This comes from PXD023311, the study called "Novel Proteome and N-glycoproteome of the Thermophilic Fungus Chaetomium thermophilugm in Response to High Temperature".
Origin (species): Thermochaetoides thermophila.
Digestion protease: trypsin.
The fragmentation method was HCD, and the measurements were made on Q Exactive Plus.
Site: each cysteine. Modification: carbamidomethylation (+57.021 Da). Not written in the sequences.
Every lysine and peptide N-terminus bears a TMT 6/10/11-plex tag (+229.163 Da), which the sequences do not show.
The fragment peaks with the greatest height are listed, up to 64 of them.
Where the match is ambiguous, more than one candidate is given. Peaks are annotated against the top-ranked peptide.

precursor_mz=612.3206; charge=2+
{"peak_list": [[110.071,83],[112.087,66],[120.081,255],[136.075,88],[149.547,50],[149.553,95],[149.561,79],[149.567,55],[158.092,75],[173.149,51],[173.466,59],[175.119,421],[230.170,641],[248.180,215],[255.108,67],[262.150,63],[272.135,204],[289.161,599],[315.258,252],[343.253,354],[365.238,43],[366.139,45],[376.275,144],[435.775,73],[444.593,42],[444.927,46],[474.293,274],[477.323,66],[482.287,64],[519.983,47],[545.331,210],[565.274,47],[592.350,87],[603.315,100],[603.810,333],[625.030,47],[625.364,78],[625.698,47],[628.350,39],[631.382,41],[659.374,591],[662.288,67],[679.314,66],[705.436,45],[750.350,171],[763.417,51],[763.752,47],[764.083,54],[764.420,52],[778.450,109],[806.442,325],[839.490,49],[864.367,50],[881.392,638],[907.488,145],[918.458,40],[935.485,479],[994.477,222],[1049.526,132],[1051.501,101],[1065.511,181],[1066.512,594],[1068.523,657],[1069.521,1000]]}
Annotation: {"y1": 175.119, "y2": 289.161, "y4": 565.274, "y5": 679.314, "y6": 750.350, "y7": 881.392, "b1": 343.253, "b2": 474.293, "b3": 545.331, "b4": 659.374, "b5": 806.442, "b6": 935.485, "b7": 1049.526, "y1-NH3": 158.092, "y2-NH3": 272.135, "y5-NH3": 662.288, "y7-NH3": 864.367, "b6-NH3": 918.458, "a1": 315.258, "a4": 631.382, "a5": 778.450, "a6": 907.488, "prec-H2O^2": 603.315, "prec-NH3^2": 603.810, "imm. R-NH3": 112.087, "imm. F": 120.081, "tag ion": 230.170}
Suggested sequence: IMANFENR
Estimated confidence: 99%
Modifications: only the fixed ones; Precursor error: -5.3 ppm; Bonds covered: 7 of 7; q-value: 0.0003; Organism: Chaetomium thermophilum; Residues the ladder does not order: none